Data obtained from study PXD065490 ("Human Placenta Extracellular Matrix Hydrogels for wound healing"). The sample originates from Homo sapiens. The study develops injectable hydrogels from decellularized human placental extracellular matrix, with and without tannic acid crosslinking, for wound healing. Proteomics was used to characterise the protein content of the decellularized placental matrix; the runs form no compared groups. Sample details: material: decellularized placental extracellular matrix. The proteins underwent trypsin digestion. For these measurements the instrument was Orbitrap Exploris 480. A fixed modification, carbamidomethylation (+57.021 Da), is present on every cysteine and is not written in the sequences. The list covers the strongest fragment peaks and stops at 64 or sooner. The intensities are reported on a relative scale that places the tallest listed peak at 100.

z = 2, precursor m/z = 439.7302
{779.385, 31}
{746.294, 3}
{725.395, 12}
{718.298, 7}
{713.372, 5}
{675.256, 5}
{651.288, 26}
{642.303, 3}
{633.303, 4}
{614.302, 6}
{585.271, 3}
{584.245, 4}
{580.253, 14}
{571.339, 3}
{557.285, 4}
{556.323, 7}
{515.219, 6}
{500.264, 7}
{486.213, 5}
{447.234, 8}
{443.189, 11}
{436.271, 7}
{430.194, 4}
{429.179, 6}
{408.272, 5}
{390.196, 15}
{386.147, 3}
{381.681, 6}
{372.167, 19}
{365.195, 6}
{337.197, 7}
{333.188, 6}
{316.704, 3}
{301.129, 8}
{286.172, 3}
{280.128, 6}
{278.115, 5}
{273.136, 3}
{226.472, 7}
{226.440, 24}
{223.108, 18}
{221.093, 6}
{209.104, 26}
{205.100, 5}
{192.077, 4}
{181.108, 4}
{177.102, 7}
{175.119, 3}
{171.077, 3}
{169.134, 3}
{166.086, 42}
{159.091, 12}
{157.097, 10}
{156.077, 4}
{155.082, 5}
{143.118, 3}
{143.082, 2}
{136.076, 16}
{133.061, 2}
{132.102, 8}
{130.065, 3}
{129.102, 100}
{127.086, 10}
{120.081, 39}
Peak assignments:
166.086,y1 +F
223.108,y2 +G
280.128,y3 +G
443.189,y4 +Y
580.253,y5 +H
651.288,y6 +A
779.385,y7 +K
390.196,y7++
436.271,b4
713.372,b7 +YGG
381.681,y7-NH3++
408.272,a4
278.115,internal YGG
337.197,internal KAH
372.167,internal AHY
500.264,internal KAHY
120.081,imm. F
136.076,imm. Y
Candidates, best first:
- VKAHYGGF (prob. 0.99)
Modified residues: none; Chemical formula: C42H59N11O10; Calculated monoisotopic mass: 877.4446 Da; Share of listed intensity explained: 43%; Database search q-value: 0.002; Species: Homo sapiens; Peptide ends: one end was not made by the enzyme